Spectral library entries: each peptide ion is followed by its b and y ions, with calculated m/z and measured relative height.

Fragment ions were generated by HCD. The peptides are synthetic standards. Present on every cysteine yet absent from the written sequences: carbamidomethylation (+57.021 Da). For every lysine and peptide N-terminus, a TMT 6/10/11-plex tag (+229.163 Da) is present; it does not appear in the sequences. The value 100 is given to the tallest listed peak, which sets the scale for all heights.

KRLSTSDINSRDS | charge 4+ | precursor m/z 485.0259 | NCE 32
(106.050, 1%) [y1]
(221.077, 1%) [y2]
(248.515, 1%) [b2+++]
(348.903, 2%) [b5+++]
(377.178, 2%) [y3]
(377.913, 3%) [b6+++]
(416.255, 100%) [b7+++]
(453.950, 8%) [b8+++]
(464.210, 15%) [y4]
(491.965, 11%) [b9+++]
(520.975, 2%) [b10+++]
(566.366, 2%) [b6++]
(578.253, 34%) [y5]
(623.880, 37%) [b7++]
(680.422, 4%) [b8++]
(691.337, 8%) [y6]
(737.443, 1%) [b9++]
(806.364, 2%) [y7]

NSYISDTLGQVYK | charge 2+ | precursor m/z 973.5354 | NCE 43
(344.213, 79%) [b1]
(376.276, 69%) [y1]
(431.245, 100%) [b2]
(539.339, 55%) [y2]
(594.308, 91%) [b3]
(638.407, 19%) [y3]
(707.393, 30%) [b4]
(766.466, 5%) [y4]
(794.425, 9%) [b5]
(823.488, 13%) [y5]
(909.452, 45%) [b6]
(936.572, 4%) [y6]
(1010.499, 11%) [b7]
(1037.619, 5%) [y7]
(1123.583, 3%) [b8]
(1180.605, 4%) [b9]
(1308.663, 4%) [b10]

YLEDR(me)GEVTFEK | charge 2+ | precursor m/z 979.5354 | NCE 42
(376.276, 58%) [y1]
(393.234, 100%) [b1]
(505.318, 31%) [y2]
(506.318, 47%) [b2]
(553.788, 6%) [b7++]
(604.845, 28%) [y8++]
(635.360, 37%) [b3]
(652.387, 31%) [y3]
(662.359, 8%) [y9++]
(750.387, 73%) [b4]
(753.434, 23%) [y4]
(852.503, 10%) [y5]
(920.504, 9%) [b5]
(981.545, 6%) [y6]
(1038.567, 13%) [y7]
(1106.568, 10%) [b7]
(1582.795, 9%) [b11]

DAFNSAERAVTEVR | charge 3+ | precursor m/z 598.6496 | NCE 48
(175.119, 100%) [y1]
(274.187, 89%) [y2]
(345.197, 42%) [b1]
(403.230, 3%) [y3]
(415.746, 2%) [y7++]
(416.234, 60%) [b2]
(504.278, 13%) [y4]
(560.783, 12%) [b8++]
(563.303, 44%) [b3]
(596.301, 5%) [b9++]
(603.346, 10%) [y5]
(645.836, 2%) [b10++]
(674.383, 17%) [y6]
(677.346, 25%) [b4]
(725.376, 4%) [y13++]
(764.378, 13%) [b5]
(835.415, 7%) [b6]
(964.457, 5%) [b7]

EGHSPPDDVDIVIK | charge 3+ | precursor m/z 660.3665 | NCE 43
(277.150, 28%) [b3++]
(320.666, 26%) [b4++]
(359.213, 23%) [b1]
(369.193, 20%) [b5++]
(376.276, 100%) [y1]
(416.234, 60%) [b2]
(475.232, 6%) [b7++]
(489.360, 94%) [y2]
(532.746, 16%) [b8++]
(553.293, 58%) [b3]
(588.428, 61%) [y3]
(639.794, 15%) [b10++]
(640.325, 61%) [b4]
(670.387, 4%) [y10++]
(701.512, 21%) [y4]
(737.378, 2%) [b5]
(816.539, 18%) [y5]
(915.608, 3%) [y6]
(1030.635, 2%) [y7]
(1064.485, 1%) [b8]
(1145.661, 2%) [y8]
(1242.714, 2%) [y9]
(1278.580, 2%) [b10]

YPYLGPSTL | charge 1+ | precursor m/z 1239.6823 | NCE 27
(393.234, 56%) [b1]
(417.234, 10%) [y4]
(474.256, 16%) [y5]
(490.286, 6%) [b2]
(587.340, 13%) [y6]
(653.350, 38%) [b3]
(750.403, 2%) [y7]
(766.434, 90%) [b4]
(823.455, 50%) [b5]
(847.456, 100%) [y8]
(920.508, 2%) [b6]
(1007.540, 6%) [b7]
(1108.588, 14%) [b8]

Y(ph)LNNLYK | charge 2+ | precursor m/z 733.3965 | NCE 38
(376.276, 100%) [y1]
(473.200, 100%) [b1]
(539.339, 83%) [y2]
(586.284, 29%) [b2]
(652.423, 35%) [y3]
(700.327, 40%) [b3]
(766.466, 29%) [y4]
(814.370, 63%) [b4]
(880.509, 29%) [y5]
(927.454, 41%) [b5]
(993.593, 30%) [y6]
(1090.517, 21%) [b6]

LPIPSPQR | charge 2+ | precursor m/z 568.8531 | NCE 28
(175.119, 11%) [y1]
(343.254, 100%) [b1]
(400.230, 2%) [y3]
(440.307, 2%) [b2]
(553.391, 14%) [b3]
(584.315, 10%) [y5]
(737.476, 6%) [b5]
(794.452, 56%) [y7]
(962.587, 3%) [b7]